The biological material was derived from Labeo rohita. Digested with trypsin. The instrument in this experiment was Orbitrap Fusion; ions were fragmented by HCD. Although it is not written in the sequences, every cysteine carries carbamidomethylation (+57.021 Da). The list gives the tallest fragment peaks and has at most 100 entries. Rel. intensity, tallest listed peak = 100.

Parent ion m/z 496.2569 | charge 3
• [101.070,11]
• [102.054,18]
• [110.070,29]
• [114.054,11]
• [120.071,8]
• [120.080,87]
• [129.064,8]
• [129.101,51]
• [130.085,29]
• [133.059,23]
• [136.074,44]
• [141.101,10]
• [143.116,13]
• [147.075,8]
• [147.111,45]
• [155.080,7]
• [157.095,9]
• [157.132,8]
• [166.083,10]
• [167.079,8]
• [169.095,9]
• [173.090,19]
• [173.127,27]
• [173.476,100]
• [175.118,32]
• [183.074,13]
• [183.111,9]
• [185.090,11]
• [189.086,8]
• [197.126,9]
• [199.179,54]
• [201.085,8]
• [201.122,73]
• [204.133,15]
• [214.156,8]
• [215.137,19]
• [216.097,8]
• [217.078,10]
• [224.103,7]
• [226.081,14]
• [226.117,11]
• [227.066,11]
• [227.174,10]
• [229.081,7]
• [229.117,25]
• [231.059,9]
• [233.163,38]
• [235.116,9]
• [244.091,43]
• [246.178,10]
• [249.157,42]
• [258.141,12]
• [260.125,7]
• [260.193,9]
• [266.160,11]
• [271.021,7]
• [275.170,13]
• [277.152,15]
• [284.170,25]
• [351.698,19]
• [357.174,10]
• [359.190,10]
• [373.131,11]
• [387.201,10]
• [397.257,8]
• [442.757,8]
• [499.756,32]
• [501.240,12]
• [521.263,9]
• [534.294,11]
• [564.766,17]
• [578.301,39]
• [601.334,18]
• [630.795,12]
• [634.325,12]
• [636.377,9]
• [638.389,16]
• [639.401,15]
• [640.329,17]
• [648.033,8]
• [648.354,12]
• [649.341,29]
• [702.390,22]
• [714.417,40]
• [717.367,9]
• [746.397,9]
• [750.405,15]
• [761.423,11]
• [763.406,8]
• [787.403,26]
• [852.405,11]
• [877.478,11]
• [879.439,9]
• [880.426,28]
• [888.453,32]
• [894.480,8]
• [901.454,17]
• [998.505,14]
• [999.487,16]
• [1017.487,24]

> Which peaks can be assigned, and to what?
101.070 imm. Q; 102.054 imm. E; 110.070 imm. H; 120.080 imm. F; 129.101 y1-H2O; 130.085 y1-NH3; 147.111 y1; 199.179 a2; 227.174 b2; 266.160 y2-H2O; 284.170 y2; 357.174 internal-IDQ; 373.131 internal-DQE; 397.257 y3; 564.766 y9-NH3++; 630.795 y10++; 640.329 y5; 787.403 y6; 888.453 y7; 999.487 y8-H2O; 1017.487 y8

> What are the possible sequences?
IIDQETFENLHK (high)

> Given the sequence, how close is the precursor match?
The m/z should be 496.2561 in theory, so the error is +1.7 ppm.

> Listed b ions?
b2.

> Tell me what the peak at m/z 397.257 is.
mz=397.257; ion=y3; description=the last 3 residues (LHK), charge 1+